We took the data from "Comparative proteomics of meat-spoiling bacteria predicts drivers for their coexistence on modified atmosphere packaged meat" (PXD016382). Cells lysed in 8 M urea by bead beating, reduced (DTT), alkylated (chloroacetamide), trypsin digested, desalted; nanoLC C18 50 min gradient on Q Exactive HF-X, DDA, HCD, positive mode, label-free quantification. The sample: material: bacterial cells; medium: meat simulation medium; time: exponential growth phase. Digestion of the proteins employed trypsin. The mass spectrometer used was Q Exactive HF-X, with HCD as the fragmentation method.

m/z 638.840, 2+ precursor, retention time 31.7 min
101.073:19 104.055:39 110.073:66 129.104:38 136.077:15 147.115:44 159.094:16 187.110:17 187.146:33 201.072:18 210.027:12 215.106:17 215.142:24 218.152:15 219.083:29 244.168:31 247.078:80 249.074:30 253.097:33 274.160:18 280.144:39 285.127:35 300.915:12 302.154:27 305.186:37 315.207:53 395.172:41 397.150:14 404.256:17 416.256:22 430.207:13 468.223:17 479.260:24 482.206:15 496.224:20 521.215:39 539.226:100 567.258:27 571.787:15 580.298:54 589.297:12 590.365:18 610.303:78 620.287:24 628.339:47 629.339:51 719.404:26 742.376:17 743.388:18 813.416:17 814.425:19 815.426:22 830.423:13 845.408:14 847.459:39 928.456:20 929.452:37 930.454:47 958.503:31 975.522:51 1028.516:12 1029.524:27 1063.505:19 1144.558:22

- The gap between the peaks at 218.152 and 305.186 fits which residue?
  The gap comes to 87.034. The residue that fits is serine (S), residue mass 87.032.

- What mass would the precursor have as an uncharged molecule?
  The value is 1275.665 Da, the product of (m/z − 1.00728) and 2.

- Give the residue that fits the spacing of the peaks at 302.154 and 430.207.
  The step is 128.053; glutamine (Q) has residue mass 128.059 and matches it.

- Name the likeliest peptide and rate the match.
  1. VW(ox)QQESVVSAK - 90%

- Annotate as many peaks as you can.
  147.115: y1 | 218.152: y2 | 305.186: y3 | 404.256: y4 | 590.365: y6 | 719.404: y7 | 847.459: y8 | 975.522: y9 | 589.297: y10^2+ | 302.154: b2 | 430.207: b3 | 129.104: y1-18 | 830.423: y8-17 | 958.503: y9-17 | 479.260: y9-18^2+ | 580.298: y10-18^2+ | 274.160: a2 | 101.073: imm Q | 159.094: imm W